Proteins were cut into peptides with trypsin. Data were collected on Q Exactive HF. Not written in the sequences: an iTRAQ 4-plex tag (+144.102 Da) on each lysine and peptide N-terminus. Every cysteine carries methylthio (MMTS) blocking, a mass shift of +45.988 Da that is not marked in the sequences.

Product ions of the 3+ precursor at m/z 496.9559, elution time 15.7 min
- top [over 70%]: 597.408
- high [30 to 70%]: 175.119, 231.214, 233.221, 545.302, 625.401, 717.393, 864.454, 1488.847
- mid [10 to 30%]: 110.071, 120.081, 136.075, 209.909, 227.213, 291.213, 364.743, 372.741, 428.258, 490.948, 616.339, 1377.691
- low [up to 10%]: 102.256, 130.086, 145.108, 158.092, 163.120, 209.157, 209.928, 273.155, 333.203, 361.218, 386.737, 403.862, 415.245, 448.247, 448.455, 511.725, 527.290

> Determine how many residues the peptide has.
11 residues long.

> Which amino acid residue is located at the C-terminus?
That is arginine (R).

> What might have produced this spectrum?
KAHFTAPSSVR
Estimated probability: 0.99
Other contenders: none

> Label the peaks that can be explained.
597.408 is a3; 717.393 is y7; 1488.847 is precursor; 625.401 is b3; 545.302 is y5; 864.454 is y8; 175.119 is y1; 120.081 is F immonium; 616.339 is y6; 110.071 is H immonium; 428.258 is b5-H2O++; 490.948 is precursor-H2O+++; 448.247 is y4; 527.290 is y5-H2O; 158.092 is y1-NH3; 273.155 is y5++; 361.218 is y3; 386.737 is b4++; 209.157 is b1++; 145.108 is intact tag

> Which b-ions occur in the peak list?
b1, b3 and b4.

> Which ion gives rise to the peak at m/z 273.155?
m/z 273.155: y5++, the last 5 residues (PSSVR), charge 2+.